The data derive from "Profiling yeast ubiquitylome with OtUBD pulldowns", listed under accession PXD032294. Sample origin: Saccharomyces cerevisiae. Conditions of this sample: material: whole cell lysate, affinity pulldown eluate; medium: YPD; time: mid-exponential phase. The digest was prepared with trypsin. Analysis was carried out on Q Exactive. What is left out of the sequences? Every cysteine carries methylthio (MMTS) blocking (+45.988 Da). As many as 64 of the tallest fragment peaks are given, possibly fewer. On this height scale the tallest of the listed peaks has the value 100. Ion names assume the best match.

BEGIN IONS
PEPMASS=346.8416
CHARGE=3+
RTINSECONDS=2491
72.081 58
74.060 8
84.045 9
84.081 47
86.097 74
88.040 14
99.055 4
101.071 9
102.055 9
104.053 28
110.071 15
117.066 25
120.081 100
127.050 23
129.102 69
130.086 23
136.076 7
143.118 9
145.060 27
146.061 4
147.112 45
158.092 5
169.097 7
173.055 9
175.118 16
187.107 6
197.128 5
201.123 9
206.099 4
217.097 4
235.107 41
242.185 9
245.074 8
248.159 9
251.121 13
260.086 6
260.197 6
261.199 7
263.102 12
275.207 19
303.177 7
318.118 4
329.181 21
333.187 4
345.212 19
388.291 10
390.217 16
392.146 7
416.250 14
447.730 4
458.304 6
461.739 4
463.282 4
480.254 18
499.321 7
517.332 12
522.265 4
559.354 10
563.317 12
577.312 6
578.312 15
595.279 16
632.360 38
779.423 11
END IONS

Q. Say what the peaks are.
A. 74.060 y1^2+; 84.045 imm(E-H2O); 84.081 imm(K-NH3); 86.097 imm(L/I); 88.040 imm(D); 102.055 imm(E); 117.066 a2; 120.081 imm(F); 127.050 b2-H2O; 129.102 y1-H2O; 130.086 y1-NH3; 145.060 b2; 147.112 y1; 173.055 int(GD); 235.107 int(DF-CO); 242.185 int(IK); 245.074 int(DE); 260.086 b3; 263.102 int(DF); 275.207 y2; 388.291 y3; 390.217 y6^2+; 392.146 int(FDE); 447.730 y7^2+; 499.321 y4-H2O; 517.332 y4; 632.360 y5; 779.423 y6

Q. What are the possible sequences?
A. SGDFDEIKK - 99%

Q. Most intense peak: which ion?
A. m/z 120.081 represents imm(F), namely the immonium ion of phenylalanine.

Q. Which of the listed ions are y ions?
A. y1, y2, y3, y4, y5, y6 and y7.

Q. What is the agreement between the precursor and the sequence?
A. The error is 0.0 ppm relative to the theoretical m/z of 346.8416.

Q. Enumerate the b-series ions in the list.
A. b2 and b3.